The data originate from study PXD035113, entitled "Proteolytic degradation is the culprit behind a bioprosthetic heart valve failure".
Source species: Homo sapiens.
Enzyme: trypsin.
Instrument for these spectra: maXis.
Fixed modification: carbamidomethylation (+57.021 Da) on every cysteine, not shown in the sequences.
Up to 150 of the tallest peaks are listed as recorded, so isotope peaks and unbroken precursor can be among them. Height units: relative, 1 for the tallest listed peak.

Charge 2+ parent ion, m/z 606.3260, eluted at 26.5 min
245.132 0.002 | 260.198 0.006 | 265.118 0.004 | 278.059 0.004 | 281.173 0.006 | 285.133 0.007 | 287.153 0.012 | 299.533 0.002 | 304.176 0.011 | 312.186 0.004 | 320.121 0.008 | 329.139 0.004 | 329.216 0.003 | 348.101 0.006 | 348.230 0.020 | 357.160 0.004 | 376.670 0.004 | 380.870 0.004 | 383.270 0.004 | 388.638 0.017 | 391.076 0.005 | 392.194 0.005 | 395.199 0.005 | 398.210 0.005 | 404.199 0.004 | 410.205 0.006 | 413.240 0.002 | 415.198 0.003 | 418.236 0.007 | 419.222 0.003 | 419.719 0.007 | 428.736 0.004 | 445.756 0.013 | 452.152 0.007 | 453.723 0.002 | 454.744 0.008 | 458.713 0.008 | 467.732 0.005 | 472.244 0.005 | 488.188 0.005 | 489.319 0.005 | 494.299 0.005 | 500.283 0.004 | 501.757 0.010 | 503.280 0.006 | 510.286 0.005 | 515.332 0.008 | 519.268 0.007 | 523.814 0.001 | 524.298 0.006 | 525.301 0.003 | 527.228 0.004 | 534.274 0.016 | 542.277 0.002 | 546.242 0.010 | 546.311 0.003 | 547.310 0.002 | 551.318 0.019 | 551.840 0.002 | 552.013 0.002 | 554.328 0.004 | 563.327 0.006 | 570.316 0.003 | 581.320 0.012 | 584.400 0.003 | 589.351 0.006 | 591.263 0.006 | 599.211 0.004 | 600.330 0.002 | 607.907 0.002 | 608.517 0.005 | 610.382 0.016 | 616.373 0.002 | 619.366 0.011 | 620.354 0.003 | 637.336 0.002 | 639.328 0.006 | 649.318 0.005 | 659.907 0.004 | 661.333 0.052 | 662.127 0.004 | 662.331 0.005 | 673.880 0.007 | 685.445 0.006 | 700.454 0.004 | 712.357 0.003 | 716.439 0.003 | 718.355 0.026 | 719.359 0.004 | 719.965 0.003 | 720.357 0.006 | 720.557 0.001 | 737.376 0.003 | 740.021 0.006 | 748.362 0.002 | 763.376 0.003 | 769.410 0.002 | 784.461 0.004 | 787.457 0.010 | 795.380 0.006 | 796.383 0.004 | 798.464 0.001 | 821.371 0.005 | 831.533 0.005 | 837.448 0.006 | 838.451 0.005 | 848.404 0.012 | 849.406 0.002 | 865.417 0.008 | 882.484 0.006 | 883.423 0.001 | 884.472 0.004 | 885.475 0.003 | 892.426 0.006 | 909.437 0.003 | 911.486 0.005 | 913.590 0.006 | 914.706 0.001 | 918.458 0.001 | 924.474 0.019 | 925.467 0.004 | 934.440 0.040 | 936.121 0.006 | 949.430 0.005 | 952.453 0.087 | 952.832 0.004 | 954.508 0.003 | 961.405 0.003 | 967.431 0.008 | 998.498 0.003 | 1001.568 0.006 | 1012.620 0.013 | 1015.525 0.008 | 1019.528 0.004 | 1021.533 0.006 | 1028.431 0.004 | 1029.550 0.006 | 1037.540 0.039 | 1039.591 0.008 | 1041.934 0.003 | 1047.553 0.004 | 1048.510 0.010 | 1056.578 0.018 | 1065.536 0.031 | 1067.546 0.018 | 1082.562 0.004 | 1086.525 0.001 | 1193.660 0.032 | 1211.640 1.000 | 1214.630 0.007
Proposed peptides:
- FRIEDGFSLK - very strong
Monoisotopic mass: 1210.6346 Da
Precursor error: +2.3 ppm
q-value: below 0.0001
Protein's organism: Homo sapiens
Interpreted peaks: 1211.64 -> precursor; 952.45 -> b8; 661.33 -> b5; 934.44 -> b8-H2O; 1037.54 -> a9; 1065.54 -> b9; 718.36 -> b6; 551.32 -> y5; 848.40 -> b7-NH3; 287.15 -> b2-NH3; 304.18 -> b2; 1048.51 -> b9-NH3; 454.74 -> y8 2+; 865.42 -> b7; 260.20 -> y2; 795.38 -> y7; 494.30 -> y4; 649.32 -> y6-NH3; 662.33 -> b5 M+1; 467.73 -> b8-H2O 2+; 796.38 -> y7 M+1; 719.36 -> b6 M+1; 1047.55 -> y9-NH3; 329.22 -> y3-H2O; 546.31 -> b4; 849.41 -> b7-NH3 M+1; 547.31 -> b4 M+1